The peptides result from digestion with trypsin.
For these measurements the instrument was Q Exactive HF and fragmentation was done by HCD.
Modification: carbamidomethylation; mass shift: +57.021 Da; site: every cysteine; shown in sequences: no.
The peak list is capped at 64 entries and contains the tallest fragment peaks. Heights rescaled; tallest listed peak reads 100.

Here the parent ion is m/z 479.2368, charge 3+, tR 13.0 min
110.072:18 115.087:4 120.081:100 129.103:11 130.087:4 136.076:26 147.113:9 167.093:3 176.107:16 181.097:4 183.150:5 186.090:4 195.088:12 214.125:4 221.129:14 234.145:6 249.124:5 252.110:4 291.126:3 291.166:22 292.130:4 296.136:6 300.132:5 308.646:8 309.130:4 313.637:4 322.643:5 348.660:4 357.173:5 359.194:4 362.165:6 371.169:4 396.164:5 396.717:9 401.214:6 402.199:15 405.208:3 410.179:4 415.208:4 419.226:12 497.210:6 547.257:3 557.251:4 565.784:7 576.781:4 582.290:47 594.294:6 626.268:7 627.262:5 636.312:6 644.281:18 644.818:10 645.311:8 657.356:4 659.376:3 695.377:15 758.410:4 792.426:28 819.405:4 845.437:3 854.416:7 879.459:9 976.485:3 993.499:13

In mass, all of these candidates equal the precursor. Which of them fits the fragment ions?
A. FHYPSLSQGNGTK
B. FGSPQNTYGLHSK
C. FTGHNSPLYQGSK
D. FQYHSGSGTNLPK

FTGHNSPLYQGSK, candidate C. Tally of matched b and y ions: 4 for A, 5 for B, 19 for C and 3 for D.

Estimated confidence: 0.99
Fragment matches: imm(H) 110.072; imm(F) 120.081; y1-H2O 129.103; y1-NH3 130.087; imm(Y) 136.076; y1 147.113; int(GH-CO) 167.093; int(GH) 195.088; a2 221.129; y2 234.145; b2 249.124; int(HN) 252.110; y3 291.166; int(YQ) 292.130; int(TGH) 296.136; int(GHN) 309.130; b6-H2O^2 313.637; b6^2 322.643; b7-H2O^2 362.165; b7^2 371.169; int(GHNS) 396.164; y7^2 396.717; y4-H2O 401.214; y4-NH3 402.199; int(TGHN) 410.179; y4 419.226; b5 557.251; y10^2 565.784; y5 582.290; y11^2 594.294; b6-H2O 626.268; y12-NH3^2 636.312; b6 644.281; y12^2 644.818; y6 695.377; y7 792.426; b8 854.416; y8 879.459; y9 993.499
Probably mixed in: LSTGGALPDK/2 at m/z 479.76, with b4 359.194; y7 657.356; y8 758.410; y9 845.437